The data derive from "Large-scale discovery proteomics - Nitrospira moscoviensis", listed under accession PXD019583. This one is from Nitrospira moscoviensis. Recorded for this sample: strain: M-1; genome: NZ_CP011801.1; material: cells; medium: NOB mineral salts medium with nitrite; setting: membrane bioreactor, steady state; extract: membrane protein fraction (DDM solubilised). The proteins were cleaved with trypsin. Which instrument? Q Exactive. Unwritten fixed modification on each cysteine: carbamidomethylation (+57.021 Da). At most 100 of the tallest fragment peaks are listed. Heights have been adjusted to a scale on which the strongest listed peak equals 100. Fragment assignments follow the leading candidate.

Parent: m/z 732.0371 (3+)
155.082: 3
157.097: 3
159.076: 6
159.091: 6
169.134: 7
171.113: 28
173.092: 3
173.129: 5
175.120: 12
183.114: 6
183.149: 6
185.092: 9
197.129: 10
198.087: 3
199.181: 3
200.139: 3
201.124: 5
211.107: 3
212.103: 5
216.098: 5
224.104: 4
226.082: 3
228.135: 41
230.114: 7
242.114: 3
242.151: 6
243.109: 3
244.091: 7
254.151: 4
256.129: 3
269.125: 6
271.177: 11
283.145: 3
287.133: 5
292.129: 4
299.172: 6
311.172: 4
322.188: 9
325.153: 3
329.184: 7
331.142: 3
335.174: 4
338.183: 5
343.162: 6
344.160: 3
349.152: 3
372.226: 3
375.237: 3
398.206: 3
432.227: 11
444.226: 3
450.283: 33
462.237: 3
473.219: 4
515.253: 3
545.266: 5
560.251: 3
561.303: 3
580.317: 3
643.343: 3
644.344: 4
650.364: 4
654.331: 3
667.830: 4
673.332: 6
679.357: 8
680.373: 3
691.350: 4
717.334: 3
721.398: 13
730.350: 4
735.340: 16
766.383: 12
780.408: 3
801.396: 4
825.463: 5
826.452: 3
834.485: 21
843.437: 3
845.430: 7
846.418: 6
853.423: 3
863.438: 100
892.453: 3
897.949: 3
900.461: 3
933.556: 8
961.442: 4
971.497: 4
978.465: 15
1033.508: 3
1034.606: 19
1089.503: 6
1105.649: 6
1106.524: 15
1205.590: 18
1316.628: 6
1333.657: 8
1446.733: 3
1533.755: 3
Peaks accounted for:
155.082	int. AT-H2O
157.097	int. PS-CO
159.076	int. TG
171.113	b2
173.092	int. AT
173.129	int. SL-CO
183.114	int. SL-H2O
185.092	int. PS
198.087	int. TGG-H2O
200.139	a3
201.124	int. SL
212.103	int. GAT-H2O
216.098	int. TGG
224.104	int. PSG-H2O
228.135	b3
230.114	int. GAT
242.114	int. PSG
242.151	int. LQ
244.091	int. QD
271.177	a4
292.129	int. GFS
299.172	b4
311.172	int. SLQ-H2O
329.184	int. SLQ
343.162	int. VQD
349.152	int. GGFS
432.227	y8++
450.283	y3
679.357	y6
730.350	b9-H2O
766.383	y7
843.437	b10-H2O
845.430	y8-H2O
846.418	y8-NH3
863.438	y8
897.949	y17++
961.442	y9-NH3
971.497	b11-H2O
978.465	y9
1089.503	y10-NH3
1106.524	y10
1205.590	y11
1316.628	y12-NH3
1333.657	y12
1446.733	y13
1533.755	y14
First choice: GIGATGGFSLQVQDPSGGDFRK (0.99)
Modifications: none
Molecular formula: C95H148N28O32
Calculated monoisotopic mass: 2193.0814 Da
Error: +3.7 ppm
Bonds covered: 14 of 21
Taxon: Nitrospira moscoviensis
Measured neutral mass: 2193.089 Da
Stretches of unproven order: G1-I2, G6-F8, G17-D19, F20-K22